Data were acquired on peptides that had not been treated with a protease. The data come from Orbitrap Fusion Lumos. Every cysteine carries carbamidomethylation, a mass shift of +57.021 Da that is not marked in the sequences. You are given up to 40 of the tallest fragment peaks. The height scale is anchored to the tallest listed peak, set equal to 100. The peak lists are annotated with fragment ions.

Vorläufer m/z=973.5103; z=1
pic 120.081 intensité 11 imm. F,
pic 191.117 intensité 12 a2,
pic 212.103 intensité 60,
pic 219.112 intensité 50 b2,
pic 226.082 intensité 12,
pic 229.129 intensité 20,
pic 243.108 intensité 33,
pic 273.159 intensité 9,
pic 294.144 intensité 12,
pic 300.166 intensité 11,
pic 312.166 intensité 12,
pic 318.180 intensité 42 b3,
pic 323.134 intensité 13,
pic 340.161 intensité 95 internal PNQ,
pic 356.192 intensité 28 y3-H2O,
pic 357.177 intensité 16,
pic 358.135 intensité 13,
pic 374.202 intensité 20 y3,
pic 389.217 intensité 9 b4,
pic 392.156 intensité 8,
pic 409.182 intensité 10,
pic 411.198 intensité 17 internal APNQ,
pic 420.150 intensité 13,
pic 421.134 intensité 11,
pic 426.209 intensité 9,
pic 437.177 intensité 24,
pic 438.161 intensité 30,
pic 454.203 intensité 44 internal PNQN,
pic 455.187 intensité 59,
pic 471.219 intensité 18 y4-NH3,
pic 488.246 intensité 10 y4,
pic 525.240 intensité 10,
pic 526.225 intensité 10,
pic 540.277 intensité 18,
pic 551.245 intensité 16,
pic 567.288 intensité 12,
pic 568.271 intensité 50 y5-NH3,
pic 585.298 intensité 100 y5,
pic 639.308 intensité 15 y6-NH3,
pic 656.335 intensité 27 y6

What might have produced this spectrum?
FAVAPNQNL
Chance of being right: 99%